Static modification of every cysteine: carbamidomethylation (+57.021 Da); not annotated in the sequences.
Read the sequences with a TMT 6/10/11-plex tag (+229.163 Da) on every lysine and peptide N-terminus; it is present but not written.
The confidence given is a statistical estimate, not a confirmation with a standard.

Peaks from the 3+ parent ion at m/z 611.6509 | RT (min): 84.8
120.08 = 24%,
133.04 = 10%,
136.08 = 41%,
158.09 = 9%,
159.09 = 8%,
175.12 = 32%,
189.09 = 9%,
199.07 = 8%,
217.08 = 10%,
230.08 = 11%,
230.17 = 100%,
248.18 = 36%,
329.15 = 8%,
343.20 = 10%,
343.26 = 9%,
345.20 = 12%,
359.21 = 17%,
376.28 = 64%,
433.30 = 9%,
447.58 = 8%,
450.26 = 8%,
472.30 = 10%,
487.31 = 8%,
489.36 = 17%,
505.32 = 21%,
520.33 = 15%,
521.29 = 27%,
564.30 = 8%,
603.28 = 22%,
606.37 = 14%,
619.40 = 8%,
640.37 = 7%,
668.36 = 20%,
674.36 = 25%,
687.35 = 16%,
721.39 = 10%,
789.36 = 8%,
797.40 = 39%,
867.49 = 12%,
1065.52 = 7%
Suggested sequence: YGAFEVSEDTEK (99%)
Elemental formula: C76[13C]8H127N15[15N]2O28 | Error: +3.4 ppm | Matched intensity: 52% | Bond coverage: 8 of 11 | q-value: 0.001 | Measured neutral mass: 1831.931 Da | Residues the ladder does not order: Y1-G2, V6-E8
Ion assignments:
120.08	imm(F)
136.08	imm(Y)
230.17	cleaved tag
376.28	y1
450.26	b2
487.31	y2-H2O
505.32	y2
521.29	b3
606.37	y3
640.37	a4
668.36	b4
721.39	y4
797.40	b5

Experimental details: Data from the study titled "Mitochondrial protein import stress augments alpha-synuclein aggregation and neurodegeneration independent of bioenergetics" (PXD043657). The analysed material came from Mus musculus. Sample conditions: material: spinal cord, Triton X-100 insoluble fraction; extract: 0.5% Triton X-100 insoluble fraction. enzyme=trypsin. Analysis was carried out on Orbitrap Fusion Lumos.